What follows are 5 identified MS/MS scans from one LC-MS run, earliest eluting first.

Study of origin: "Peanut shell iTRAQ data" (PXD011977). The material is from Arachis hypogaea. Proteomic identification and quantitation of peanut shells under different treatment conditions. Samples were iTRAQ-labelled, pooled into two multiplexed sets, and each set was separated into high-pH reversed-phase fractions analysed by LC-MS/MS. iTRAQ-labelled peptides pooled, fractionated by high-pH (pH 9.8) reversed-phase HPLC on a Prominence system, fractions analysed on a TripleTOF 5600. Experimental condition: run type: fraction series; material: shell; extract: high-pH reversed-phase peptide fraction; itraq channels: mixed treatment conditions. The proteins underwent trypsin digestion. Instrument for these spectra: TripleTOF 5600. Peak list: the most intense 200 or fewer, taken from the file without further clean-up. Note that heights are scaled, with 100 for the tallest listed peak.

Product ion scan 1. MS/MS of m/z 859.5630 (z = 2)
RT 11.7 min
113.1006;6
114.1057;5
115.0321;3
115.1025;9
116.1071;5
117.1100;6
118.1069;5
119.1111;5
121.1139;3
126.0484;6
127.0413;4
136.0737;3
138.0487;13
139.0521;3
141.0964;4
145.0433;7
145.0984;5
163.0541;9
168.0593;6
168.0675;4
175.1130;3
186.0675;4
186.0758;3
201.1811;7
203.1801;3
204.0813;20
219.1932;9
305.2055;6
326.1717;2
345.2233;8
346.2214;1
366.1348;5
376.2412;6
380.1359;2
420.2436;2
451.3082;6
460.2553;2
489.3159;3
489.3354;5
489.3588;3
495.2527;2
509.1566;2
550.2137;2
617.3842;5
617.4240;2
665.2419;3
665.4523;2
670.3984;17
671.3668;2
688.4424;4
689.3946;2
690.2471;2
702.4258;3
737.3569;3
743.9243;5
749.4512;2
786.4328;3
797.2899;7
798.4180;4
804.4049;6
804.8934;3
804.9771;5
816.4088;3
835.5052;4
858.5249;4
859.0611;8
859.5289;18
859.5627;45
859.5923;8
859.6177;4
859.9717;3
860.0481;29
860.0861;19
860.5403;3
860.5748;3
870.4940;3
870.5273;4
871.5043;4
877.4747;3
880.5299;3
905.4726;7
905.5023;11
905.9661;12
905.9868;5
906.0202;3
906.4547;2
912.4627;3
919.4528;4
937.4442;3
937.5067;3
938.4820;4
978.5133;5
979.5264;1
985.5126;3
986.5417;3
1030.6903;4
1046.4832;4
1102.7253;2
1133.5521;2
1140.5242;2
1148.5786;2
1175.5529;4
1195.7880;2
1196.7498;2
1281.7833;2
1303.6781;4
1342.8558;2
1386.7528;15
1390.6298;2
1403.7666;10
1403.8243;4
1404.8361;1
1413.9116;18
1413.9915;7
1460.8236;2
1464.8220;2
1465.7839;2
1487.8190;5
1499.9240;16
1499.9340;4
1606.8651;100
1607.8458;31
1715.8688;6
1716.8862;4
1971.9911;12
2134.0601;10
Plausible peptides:
- (itraq8)-AIQAFK(itraq8)K(itraq8): 0.90
Calculated monoisotopic mass: 1717.1019 Da
Measured neutral mass: 1717.111 Da
Matched peaks:
| m/z | ion |
|---|---|
| 1030.6903 | y_3 +FK(itraq8)K(itraq8) |
| 1342.8558 | y_6 +IQA |
| 489.3354 | b_2 +(itraq8)-AI |
| 617.3842 | b_3 +Q |
| 688.4424 | b_4 +A |
| 835.5052 | b_5 +F |
| 859.5627 | precursor++ |
| 114.1057 | reporter ion |
| 115.1025 | reporter ion |
| 116.1071 | reporter ion |
| 117.1100 | reporter ion |
| 118.1069 | reporter ion |
| 119.1111 | reporter ion |
| 121.1139 | reporter ion |

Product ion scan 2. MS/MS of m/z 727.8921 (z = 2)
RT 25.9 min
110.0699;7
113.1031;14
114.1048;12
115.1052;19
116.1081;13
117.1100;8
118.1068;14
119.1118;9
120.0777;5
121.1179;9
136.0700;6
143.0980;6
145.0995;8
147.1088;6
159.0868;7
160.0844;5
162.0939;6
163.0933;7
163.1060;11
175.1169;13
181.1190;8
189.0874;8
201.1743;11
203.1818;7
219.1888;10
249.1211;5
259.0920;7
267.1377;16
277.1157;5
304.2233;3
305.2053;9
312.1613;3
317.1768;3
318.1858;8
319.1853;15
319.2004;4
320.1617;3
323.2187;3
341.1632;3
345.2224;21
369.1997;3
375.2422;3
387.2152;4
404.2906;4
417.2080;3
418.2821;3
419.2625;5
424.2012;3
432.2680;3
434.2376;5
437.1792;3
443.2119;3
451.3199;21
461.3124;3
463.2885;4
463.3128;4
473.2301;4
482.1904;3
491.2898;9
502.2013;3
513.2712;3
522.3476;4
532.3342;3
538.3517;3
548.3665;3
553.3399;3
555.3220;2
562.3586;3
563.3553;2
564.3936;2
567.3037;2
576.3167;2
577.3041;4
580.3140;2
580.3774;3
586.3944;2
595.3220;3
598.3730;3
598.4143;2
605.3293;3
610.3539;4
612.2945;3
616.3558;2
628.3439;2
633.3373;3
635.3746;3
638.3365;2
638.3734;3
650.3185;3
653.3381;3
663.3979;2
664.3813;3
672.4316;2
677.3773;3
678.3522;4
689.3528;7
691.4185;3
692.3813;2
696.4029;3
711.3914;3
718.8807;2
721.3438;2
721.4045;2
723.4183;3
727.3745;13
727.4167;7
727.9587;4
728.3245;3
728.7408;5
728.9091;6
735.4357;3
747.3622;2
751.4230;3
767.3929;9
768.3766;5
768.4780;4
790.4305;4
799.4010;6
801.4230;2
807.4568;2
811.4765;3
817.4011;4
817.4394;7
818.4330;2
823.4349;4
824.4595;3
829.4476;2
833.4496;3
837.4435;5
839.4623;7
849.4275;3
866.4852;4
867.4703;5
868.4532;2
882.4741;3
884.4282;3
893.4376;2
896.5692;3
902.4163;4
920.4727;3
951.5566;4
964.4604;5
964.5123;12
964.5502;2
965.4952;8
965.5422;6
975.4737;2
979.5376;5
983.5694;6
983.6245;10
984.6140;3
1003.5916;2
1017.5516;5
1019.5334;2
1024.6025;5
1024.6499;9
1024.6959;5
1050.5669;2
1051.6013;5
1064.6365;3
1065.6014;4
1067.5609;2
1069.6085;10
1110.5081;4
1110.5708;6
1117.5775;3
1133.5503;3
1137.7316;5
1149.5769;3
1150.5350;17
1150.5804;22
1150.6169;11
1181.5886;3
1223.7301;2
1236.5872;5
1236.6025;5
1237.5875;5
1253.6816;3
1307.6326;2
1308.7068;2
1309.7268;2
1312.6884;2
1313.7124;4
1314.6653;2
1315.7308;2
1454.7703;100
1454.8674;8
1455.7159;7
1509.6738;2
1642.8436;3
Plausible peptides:
- (itraq8)-WFQGTADAVR: 0.90
Calculated monoisotopic mass: 1453.7621 Da
Measured neutral mass: 1453.770 Da
Matched peaks:
| m/z | ion |
|---|---|
| 175.1169 | y_1 +R |
| 345.2224 | y_3 +AV |
| 689.3528 | y_7 |
| 817.4011 | y_8 +Q |
| 491.2898 | b_1 +(itraq8)-W |
| 823.4349 | b_4 +FQG |
| 1181.5886 | b_8 |
| 513.2712 | y_5-H2O |
| 799.4010 | y_8-H2O |
| 463.2885 | a_1 |
| 610.3539 | a_2 |
| 718.8807 | precursor-H2O++ |
| 113.1031 | reporter ion |
| 114.1048 | reporter ion |
| 115.1052 | reporter ion |
| 116.1081 | reporter ion |
| 117.1100 | reporter ion |
| 118.1068 | reporter ion |
| 119.1118 | reporter ion |
| 121.1179 | reporter ion |

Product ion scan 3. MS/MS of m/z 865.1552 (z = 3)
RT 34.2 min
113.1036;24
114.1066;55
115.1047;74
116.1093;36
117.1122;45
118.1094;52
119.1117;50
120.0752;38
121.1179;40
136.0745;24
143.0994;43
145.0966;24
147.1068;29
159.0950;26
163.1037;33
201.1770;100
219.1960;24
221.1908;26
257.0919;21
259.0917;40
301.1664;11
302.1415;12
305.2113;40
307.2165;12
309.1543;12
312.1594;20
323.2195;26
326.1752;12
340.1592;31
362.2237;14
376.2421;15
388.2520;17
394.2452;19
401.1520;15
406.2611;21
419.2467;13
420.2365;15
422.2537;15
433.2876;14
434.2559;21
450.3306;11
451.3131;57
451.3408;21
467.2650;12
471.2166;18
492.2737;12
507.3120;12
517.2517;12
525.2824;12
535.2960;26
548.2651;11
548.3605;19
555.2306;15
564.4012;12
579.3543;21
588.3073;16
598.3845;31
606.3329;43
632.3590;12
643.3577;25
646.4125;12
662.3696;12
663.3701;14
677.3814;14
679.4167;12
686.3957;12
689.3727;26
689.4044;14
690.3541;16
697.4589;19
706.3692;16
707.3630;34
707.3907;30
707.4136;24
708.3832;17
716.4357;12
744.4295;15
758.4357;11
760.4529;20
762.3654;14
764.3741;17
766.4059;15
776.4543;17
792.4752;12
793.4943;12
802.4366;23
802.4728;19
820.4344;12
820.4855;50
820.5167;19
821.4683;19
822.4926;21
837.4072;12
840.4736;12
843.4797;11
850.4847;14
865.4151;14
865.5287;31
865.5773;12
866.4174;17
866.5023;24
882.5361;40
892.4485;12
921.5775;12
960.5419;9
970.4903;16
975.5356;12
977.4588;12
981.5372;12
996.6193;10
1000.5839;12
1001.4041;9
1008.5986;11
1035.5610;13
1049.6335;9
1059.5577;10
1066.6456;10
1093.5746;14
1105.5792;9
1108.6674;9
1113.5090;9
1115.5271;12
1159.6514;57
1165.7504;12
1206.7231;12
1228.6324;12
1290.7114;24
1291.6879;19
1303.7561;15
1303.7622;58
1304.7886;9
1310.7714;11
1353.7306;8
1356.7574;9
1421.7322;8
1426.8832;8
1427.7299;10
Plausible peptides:
- (itraq8)-TEATIPGGQMPPNIGQVFK(itraq8): 0.99
Calculated monoisotopic mass: 2592.4195 Da
Measured neutral mass: 2592.444 Da
Matched peaks:
| m/z | ion |
|---|---|
| 451.3131 | y_1 +K(itraq8) |
| 598.3845 | y_2 +F |
| 697.4589 | y_3 +V |
| 882.5361 | y_5 +GQ |
| 1206.7231 | y_8 +PNI |
| 1303.7622 | y_9 +P |
| 663.3701 | y_16+++ |
| 406.2611 | b_1 +(itraq8)-T |
| 535.2960 | b_2 +E |
| 606.3329 | b_3 +A |
| 707.3907 | b_4 +T |
| 820.4855 | b_5 +I |
| 689.3727 | b_4-H2O |
| 802.4728 | b_5-H2O |
| 507.3120 | a_2 |
| 792.4752 | a_5 |
| 309.1543 | internal-PPN |
| 340.1592 | internal-PGGQ |
| 305.2113 | whole tag |
| 113.1036 | reporter ion |
| 114.1066 | reporter ion |
| 115.1047 | reporter ion |
| 116.1093 | reporter ion |
| 117.1122 | reporter ion |
| 118.1094 | reporter ion |
| 119.1117 | reporter ion |
| 121.1179 | reporter ion |

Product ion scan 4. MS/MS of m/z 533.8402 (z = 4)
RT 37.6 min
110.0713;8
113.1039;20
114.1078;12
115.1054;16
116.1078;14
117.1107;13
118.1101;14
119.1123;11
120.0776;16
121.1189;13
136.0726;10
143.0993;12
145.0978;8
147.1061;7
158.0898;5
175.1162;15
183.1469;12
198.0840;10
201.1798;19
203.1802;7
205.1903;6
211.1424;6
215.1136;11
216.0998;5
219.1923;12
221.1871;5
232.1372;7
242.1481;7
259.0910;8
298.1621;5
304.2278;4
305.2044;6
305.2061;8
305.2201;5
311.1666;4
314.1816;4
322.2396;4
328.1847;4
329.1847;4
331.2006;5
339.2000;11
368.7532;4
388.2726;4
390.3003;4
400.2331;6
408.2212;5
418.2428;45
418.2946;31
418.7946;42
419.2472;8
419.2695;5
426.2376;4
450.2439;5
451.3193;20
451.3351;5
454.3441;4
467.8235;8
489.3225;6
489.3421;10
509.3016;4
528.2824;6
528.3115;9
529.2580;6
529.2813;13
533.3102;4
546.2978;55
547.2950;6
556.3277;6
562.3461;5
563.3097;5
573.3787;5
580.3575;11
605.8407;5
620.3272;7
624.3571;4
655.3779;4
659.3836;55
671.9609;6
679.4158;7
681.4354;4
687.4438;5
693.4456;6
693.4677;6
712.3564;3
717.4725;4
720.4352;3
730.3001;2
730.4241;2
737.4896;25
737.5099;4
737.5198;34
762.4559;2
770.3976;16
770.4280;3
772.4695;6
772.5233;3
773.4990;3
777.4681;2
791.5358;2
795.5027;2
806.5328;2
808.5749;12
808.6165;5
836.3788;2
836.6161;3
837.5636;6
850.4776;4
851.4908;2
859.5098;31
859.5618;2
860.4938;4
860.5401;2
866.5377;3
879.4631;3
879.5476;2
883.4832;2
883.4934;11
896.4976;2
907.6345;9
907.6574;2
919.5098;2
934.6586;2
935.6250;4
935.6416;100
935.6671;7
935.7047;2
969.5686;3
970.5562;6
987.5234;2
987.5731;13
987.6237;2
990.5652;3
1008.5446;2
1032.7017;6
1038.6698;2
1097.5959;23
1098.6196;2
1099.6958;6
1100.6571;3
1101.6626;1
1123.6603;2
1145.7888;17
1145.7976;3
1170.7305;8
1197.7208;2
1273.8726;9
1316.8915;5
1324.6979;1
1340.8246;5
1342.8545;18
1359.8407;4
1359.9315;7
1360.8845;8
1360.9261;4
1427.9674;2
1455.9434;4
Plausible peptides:
- (itraq8)-K(itraq8)VVPIQSLLQSVGR: 0.99
Calculated monoisotopic mass: 2131.3302 Da
Measured neutral mass: 2131.332 Da
Matched peaks:
| m/z | ion |
|---|---|
| 175.1162 | y_1 +R |
| 232.1372 | y_2 +G |
| 418.2428 | y_4 +SV |
| 546.2978 | y_5 +Q |
| 659.3836 | y_6 +L |
| 772.4695 | y_7 +L |
| 859.5098 | y_8 +S |
| 987.5731 | y_9 +Q |
| 1100.6571 | y_10 +I |
| 737.5099 | b_1 +(itraq8)-K(itraq8) |
| 418.7946 | b_2++ +V |
| 935.6416 | b_3 +V |
| 1032.7017 | b_4 +P |
| 1145.7888 | b_5 +I |
| 1360.8845 | b_7 +QS |
| 737.4896 | b_8++ +L |
| 158.0898 | y_1-NH3 |
| 215.1136 | y_2-NH3 |
| 314.1816 | y_3-NH3 |
| 400.2331 | y_4-H2O |
| 528.2824 | y_5-H2O |
| 529.2813 | y_5-NH3 |
| 1342.8545 | b_7-H2O |
| 1455.9434 | b_8-H2O |
| 808.5749 | a_2 |
| 907.6574 | a_3 |
| 211.1424 | internal-PI |
| 216.0998 | internal-QS |
| 242.1481 | internal-IQ |
| 329.1847 | internal-IQS |
| 339.2000 | internal-PIQ |
| 426.2376 | internal-PIQS |
| 113.1039 | reporter ion |
| 114.1078 | reporter ion |
| 115.1054 | reporter ion |
| 116.1078 | reporter ion |
| 117.1107 | reporter ion |
| 118.1101 | reporter ion |
| 119.1123 | reporter ion |
| 121.1189 | reporter ion |
| 419.2472 | y_4 iso1 |
| 1101.6626 | y_10 iso1 |

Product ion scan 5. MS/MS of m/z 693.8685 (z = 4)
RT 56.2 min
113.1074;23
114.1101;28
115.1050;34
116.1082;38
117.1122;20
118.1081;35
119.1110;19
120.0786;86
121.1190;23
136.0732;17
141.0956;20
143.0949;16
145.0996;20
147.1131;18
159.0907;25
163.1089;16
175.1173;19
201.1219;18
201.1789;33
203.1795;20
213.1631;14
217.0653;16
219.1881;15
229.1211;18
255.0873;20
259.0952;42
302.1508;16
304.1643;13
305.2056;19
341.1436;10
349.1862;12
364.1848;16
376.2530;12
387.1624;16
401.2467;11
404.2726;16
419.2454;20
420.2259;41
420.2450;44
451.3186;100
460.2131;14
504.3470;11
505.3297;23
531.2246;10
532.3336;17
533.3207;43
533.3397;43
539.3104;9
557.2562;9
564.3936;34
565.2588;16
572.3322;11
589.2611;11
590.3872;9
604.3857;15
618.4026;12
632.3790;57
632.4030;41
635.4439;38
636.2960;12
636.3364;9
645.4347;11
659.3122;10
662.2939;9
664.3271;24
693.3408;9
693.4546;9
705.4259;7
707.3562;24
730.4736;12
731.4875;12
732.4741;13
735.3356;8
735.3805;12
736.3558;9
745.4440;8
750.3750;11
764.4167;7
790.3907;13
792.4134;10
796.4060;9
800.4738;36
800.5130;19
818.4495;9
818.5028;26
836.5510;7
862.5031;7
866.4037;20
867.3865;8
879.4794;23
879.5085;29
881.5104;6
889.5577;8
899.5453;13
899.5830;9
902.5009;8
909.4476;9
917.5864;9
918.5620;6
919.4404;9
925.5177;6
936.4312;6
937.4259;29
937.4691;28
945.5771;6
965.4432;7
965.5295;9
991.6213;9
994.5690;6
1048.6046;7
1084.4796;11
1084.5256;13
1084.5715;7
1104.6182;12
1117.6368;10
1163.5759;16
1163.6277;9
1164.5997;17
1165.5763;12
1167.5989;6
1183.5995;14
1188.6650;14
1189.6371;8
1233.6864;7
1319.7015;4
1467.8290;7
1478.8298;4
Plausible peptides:
- (itraq8)-DTDATEFVIVTIPTVMAVSESSR: 0.99
Calculated monoisotopic mass: 2771.4206 Da
Measured neutral mass: 2771.445 Da
Matched peaks:
| m/z | ion |
|---|---|
| 175.1173 | y_1 +R |
| 349.1862 | y_3 +SS |
| 565.2588 | y_5 +SE |
| 664.3271 | y_6 +V |
| 866.4037 | y_8 +MA |
| 1163.5759 | y_11 +PTV |
| 420.2450 | b_1 +(itraq8)-D |
| 707.3562 | b_4 +TDA |
| 937.4259 | b_6 +TE |
| 1084.5256 | b_7 +F |
| 1183.5995 | b_8 +V |
| 460.2131 | y_4-H2O |
| 790.3907 | b_5-H2O |
| 919.4404 | b_6-H2O |
| 1165.5763 | b_8-H2O |
| 909.4476 | a_6 |
| 113.1074 | reporter ion |
| 114.1101 | reporter ion |
| 115.1050 | reporter ion |
| 116.1082 | reporter ion |
| 117.1122 | reporter ion |
| 118.1081 | reporter ion |
| 119.1110 | reporter ion |
| 121.1190 | reporter ion |